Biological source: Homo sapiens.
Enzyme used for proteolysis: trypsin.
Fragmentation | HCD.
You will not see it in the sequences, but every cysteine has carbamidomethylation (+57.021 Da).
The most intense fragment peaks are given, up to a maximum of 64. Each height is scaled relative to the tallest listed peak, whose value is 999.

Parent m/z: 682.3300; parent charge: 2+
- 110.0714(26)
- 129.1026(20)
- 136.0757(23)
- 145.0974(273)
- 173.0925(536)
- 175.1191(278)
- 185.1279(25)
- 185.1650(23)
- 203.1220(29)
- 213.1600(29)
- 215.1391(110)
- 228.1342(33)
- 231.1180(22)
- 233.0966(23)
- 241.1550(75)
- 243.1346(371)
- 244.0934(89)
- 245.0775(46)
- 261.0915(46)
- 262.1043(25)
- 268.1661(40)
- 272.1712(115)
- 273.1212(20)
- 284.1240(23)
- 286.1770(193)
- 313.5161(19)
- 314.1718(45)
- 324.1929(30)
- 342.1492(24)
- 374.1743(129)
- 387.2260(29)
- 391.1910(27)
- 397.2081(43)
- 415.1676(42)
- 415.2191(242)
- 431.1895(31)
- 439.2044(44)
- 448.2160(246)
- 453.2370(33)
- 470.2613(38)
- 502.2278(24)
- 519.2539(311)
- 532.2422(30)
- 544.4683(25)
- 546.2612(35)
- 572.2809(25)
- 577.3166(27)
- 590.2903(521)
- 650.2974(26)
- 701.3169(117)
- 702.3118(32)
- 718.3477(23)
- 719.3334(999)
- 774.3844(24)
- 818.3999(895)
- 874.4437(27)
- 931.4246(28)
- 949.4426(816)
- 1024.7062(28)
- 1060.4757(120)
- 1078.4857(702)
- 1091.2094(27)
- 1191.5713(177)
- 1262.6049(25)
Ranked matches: {"TALEMVQ[Deamidated]AAGTDR": "99%"}
Modified residues: deamidation on Q7
Calculated monoisotopic mass: 1362.6449 Da
Mass error: +0.4 ppm
Explained intensity: 88%
Backbone bonds with an ion: 11 of 12
Protein: DNA-directed RNA polymerases I and III subunit RPAC2 (POLR1D, P0DPB6)
Residues: 25-37
Protein's organism: Homo sapiens
Measured neutral mass: 1362.645 Da
Peak annotations:
- 110.0714(26) <?>
- 129.1026(20) <?>
- 136.0757(23) <?>
- 145.0974(273) <a2>
- 173.0925(536) <b2>
- 175.1191(278) <y1>
- 185.1279(25) <internal AL>
- 185.1650(23) <?>
- 203.1220(29) <internal MV-CO>
- 213.1600(29) <?>
- 215.1391(110) <internal LE-CO>
- 228.1342(33) <?>
- 231.1180(22) <internal MV>
- 233.0966(23) <internal EM-CO>
- 241.1550(75) <?>
- 243.1346(371) <internal LE>
- 244.0934(89) <?>
- 245.0775(46) <?>
- 261.0915(46) <internal EM>
- 262.1043(25) <?>
- 268.1661(40) <b3-H2O>
- 272.1712(115) <?>
- 273.1212(20) <y2-NH3>
- 284.1240(23) <?>
- 286.1770(193) <b3>
- 313.5161(19) <?>
- 314.1718(45) <internal ALE>
- 324.1929(30) <?>
- 342.1492(24) <?>
- 374.1743(129) <internal LEM>
- 387.2260(29) <a4>
- 391.1910(27) <y3>
- 397.2081(43) <b4-H2O>
- 415.1676(42) <?>
- 415.2191(242) <b4>
- 431.1895(31) <y4-NH3>
- 439.2044(44) <?>
- 448.2160(246) <y4>
- 453.2370(33) <?>
- 470.2613(38) <?>
- 502.2278(24) <y5-NH3>
- 519.2539(311) <y5>
- 532.2422(30) <?>
- 544.4683(25) <?>
- 546.2612(35) <b5>
- 572.2809(25) <y6-H2O>
- 577.3166(27) <?>
- 590.2903(521) <y6>
- 650.2974(26) <?>
- 701.3169(117) <y7-H2O>
- 702.3118(32) <y7-NH3>
- 718.3477(23) <?>
- 719.3334(999) <y7>
- 774.3844(24) <?>
- 818.3999(895) <y8>
- 874.4437(27) <?>
- 931.4246(28) <y9-H2O>
- 949.4426(816) <y9>
- 1024.7062(28) <?>
- 1060.4757(120) <y10-H2O>
- 1078.4857(702) <y10>
- 1091.2094(27) <?>
- 1191.5713(177) <y11>
- 1262.6049(25) <y12>